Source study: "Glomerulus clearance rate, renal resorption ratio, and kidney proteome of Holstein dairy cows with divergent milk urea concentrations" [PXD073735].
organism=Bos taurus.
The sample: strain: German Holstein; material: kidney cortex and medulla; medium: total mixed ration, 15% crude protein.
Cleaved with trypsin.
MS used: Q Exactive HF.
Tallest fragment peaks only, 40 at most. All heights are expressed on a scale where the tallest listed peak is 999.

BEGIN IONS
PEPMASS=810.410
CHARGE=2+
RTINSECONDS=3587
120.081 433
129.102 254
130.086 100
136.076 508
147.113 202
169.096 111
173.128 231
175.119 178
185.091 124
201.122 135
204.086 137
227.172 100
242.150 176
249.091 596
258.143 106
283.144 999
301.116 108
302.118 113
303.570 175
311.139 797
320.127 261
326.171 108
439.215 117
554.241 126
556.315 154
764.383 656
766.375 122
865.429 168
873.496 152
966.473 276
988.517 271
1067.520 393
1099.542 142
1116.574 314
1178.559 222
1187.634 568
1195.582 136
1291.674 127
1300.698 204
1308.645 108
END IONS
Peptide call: M[Oxidation]TALAQDFAVNLGPR (prob. 0.90)
Modified residues: oxidation on M1
Molecular formula: C70H114N20O22S
Share of listed intensity explained: 37%
Bond coverage: 9 of 14
From protein: Carnitine O-palmitoyltransferase 1, muscle isoform (CPT1A, A0A3Q1M507)
Location: 202-216
Fragment assignments: 120.081 imm(F), 175.119 y1, 185.091 b2-CH4SO, 249.091 b2, 302.118 b3-H2O, 320.127 b3, 556.315 y5, 873.496 y8, 988.517 y9, 1099.542 y10-NH3, 1116.574 y10, 1178.559 b11, 1187.634 y11, 1300.698 y12
Probable co-eluting peptide: YFLQTTTPLDYEK, charge 2, m/z 809.90; its peaks: 147.113 y1, 311.139 b2, 764.383 y6, 865.429 y7, 966.473 y8, 1067.520 y9, 1195.582 y10